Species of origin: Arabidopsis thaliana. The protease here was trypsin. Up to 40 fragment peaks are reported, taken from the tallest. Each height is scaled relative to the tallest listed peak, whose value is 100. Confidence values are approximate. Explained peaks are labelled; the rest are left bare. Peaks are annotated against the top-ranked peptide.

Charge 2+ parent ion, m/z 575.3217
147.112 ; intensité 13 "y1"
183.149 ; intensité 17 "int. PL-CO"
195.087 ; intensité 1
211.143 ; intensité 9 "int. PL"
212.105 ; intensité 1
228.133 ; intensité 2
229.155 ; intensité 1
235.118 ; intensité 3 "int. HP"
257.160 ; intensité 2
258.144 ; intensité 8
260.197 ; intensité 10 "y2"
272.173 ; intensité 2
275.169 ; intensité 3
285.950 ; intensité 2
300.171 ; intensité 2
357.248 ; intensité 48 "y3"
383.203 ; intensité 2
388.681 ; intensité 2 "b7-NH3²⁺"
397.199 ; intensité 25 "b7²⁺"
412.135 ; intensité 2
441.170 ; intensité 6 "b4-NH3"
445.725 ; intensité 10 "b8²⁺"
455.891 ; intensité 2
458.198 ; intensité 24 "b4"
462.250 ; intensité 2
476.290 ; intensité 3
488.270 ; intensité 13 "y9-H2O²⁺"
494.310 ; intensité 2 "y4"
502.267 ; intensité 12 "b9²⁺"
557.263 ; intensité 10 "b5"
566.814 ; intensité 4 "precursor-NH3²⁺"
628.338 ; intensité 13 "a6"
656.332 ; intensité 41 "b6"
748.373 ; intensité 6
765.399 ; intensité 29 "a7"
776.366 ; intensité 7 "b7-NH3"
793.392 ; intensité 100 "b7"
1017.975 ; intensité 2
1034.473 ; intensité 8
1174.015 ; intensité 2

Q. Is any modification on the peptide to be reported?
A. Nope.

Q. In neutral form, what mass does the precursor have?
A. In daltons, 1148.629, from (m/z − 1.00728) × 2.

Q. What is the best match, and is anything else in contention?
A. RGEDVVHPLK
Match probability: 99%

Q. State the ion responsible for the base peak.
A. Ion b7 is the peak at m/z 793.392: the first 7 residues (RGEDVVH), charge 1+.